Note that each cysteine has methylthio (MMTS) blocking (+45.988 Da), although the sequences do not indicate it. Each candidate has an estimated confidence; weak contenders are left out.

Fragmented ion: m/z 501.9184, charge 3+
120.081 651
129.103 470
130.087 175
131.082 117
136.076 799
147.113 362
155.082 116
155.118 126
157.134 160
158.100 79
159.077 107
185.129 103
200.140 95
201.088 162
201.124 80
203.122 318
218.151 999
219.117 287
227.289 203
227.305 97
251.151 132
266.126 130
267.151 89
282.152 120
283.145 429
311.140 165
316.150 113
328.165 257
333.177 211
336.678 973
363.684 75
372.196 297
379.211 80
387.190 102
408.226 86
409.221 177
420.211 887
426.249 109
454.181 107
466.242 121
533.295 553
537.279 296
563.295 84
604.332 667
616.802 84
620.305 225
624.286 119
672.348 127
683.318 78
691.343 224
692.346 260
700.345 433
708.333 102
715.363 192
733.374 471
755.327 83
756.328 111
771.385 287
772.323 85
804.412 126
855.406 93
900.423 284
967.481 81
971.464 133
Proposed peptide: ASLHQYAEALSDAK
How sure: 99%
Next best: n/a
Precursor error: -2.1 ppm
Matched intensity: 62%
Cleavages seen: 12 of 13
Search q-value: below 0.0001
Residues the ladder does not order: A1-S2
Marked peaks: y2 218.151, y4 420.211, immonium Y 136.076, y6 604.332, y5 533.295, y7 733.374, y1-H2O 129.103, b6 700.345, y1 147.113, b5 537.279, b7 771.385, b8 900.423, y3 333.177, y7-H2O 715.363, b4 409.221, y1-NH3 130.087, AE internal 201.088, AL-CO internal 157.134, b9 971.464, LH internal 251.151, HQ internal 266.126, a6 672.348, y8 804.412, SLHQ internal 466.242, a2 131.082, y3-NH3 316.150, b2 159.077, AL internal 185.129, ALSD internal 387.190, y2-H2O 200.140, y5^2 267.151, y11^2 616.802, y9 967.481, LHQ internal 379.211, y2-NH3 201.124, b6-NH3 683.318

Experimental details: The sample originates from Arabidopsis thaliana. Experimental condition: strain: Col-0; material: seedlings, 7-day-old; extract: streptavidin pull-down of biotinylated proteins, on-bead trypsin digest. Enzymatic digestion was performed using trypsin. Spectra were acquired by HCD fragmentation; the instrument was Orbitrap Exploris 480.